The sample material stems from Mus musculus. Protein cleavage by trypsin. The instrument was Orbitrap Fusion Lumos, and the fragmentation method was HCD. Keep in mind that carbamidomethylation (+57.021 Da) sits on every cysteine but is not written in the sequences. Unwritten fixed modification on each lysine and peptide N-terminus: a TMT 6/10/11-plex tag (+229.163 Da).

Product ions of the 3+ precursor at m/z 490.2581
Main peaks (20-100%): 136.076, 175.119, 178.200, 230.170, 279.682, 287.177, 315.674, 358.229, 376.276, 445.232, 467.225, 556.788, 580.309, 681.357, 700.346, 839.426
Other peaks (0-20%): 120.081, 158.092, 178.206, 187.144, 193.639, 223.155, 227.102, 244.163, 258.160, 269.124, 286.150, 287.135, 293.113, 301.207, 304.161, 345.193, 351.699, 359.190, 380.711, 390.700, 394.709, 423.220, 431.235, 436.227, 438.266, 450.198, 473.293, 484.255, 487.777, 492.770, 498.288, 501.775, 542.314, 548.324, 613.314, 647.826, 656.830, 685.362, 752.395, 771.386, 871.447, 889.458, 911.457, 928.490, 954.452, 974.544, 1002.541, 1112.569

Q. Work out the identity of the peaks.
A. 136.076 (immonium Y); 158.092 (y1-NH3); 175.119 (y1); 193.639 (b1^2); 230.170 (tag ion); 258.160 (b2^2); 286.150 (y2-H2O); 287.135 (y2-NH3); 293.113 (internal YE); 304.161 (y2); 315.674 (b3^2); 359.190 (b4^2); 394.709 (b5^2); 436.227 (b6-H2O^2); 445.232 (b6^2); 450.198 (y3-NH3); 467.225 (y3); 484.255 (precursor-H2O^3); 492.770 (b7-H2O^2); 498.288 (b2-NH3); 501.775 (b7^2); 580.309 (y4); 613.314 (b3-NH3); 647.826 (b9^2); 681.357 (y5); 700.346 (b4-NH3); 752.395 (y6); 771.386 (b5-NH3); 839.426 (y7); 871.447 (b6-H2O); 889.458 (b6); 954.452 (y8); 974.544 (a7); 1002.541 (b7)

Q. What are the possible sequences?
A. {"REDSATLYER": 0.99}